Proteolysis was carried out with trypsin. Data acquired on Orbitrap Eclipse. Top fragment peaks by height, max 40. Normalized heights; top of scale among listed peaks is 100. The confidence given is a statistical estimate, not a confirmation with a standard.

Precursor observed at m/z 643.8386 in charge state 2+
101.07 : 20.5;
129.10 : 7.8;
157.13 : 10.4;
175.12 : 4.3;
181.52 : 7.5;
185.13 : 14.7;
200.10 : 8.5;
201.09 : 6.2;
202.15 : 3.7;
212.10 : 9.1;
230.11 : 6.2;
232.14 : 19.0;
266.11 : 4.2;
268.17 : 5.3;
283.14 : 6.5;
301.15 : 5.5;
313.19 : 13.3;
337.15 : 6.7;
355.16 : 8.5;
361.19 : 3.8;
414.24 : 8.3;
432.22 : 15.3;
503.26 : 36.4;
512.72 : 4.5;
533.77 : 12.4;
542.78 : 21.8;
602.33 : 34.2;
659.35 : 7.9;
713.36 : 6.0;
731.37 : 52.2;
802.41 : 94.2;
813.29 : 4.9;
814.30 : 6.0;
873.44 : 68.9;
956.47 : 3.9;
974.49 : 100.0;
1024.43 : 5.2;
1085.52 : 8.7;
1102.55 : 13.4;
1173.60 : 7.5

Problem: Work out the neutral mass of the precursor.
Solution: Result 1285.663 Da; calc: (m/z − 1.00728) × 2.

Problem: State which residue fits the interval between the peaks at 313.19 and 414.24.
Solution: The distance between the peaks is 101.05, which fits the residue mass of threonine (T), 101.05.

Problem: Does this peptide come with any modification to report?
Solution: No, there is none to report.

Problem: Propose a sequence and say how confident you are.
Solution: LAQTAAEVAAEGR
Confidence: high

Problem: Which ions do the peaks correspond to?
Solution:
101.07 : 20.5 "imm Q";
129.10 : 7.8 "?";
157.13 : 10.4 "a2";
175.12 : 4.3 "y1";
181.52 : 7.5 "?";
185.13 : 14.7 "b2";
200.10 : 8.5 "internal AQ";
201.09 : 6.2 "internal AE";
202.15 : 3.7 "?";
212.10 : 9.1 "internal QT-H2O";
230.11 : 6.2 "internal QT";
232.14 : 19.0 "y2";
266.11 : 4.2 "?";
268.17 : 5.3 "?";
283.14 : 6.5 "internal AQT-H2O";
301.15 : 5.5 "internal AQT";
313.19 : 13.3 "b3";
337.15 : 6.7 "?";
355.16 : 8.5 "?";
361.19 : 3.8 "y3";
414.24 : 8.3 "b4";
432.22 : 15.3 "y4";
503.26 : 36.4 "y5";
512.72 : 4.5 "?";
533.77 : 12.4 "?";
542.78 : 21.8 "y11-H2O^2";
602.33 : 34.2 "y6";
659.35 : 7.9 "?";
713.36 : 6.0 "y7-H2O";
731.37 : 52.2 "y7";
802.41 : 94.2 "y8";
813.29 : 4.9 "?";
814.30 : 6.0 "?";
873.44 : 68.9 "y9";
956.47 : 3.9 "?";
974.49 : 100.0 "y10";
1024.43 : 5.2 "?";
1085.52 : 8.7 "y11-NH3";
1102.55 : 13.4 "y11";
1173.60 : 7.5 "y12"